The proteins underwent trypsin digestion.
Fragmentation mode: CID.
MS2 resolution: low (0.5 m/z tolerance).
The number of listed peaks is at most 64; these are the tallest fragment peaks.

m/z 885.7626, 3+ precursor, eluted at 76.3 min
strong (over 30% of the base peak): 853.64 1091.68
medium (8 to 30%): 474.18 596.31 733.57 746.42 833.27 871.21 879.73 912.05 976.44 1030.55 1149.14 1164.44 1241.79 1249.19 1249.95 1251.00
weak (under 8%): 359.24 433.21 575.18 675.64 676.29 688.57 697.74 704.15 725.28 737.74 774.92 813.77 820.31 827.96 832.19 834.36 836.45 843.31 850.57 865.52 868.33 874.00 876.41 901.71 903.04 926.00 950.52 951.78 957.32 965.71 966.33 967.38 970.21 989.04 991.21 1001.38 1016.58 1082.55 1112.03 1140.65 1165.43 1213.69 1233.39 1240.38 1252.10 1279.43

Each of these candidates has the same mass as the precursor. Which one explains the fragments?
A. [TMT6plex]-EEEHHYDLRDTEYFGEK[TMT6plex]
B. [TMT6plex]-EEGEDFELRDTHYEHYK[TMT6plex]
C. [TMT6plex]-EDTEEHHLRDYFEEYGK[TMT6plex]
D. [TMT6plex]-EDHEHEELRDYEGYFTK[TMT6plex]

C: [TMT6plex]-EDTEEHHLRDYFEEYGK[TMT6plex].

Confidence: 99%
Fragment ions:
| m/z | ion |
|---|---|
| 433.21 | y2 |
| 474.18 | b2 |
| 575.18 | b3 |
| 596.31 | y3 |
| 676.29 | a4 |
| 704.15 | b4 |
| 725.28 | y4 |
| 746.42 | b10++ |
| 774.92 | y10++ |
| 827.96 | b11++ |
| 833.27 | b5 |
| 836.45 | y5-H2O |
| 843.31 | y11++ |
| 879.73 | prec-H2O+++ |
| 912.05 | y12++ |
| 976.44 | y13++ |
| 1001.38 | y6 |
| 1030.55 | b14++ |
| 1091.68 | y15++ |
| 1112.03 | b15++ |
| 1149.14 | y16++ |
| 1164.44 | y7 |
| 1165.43 | y7 isotope |
| 1279.43 | y8 |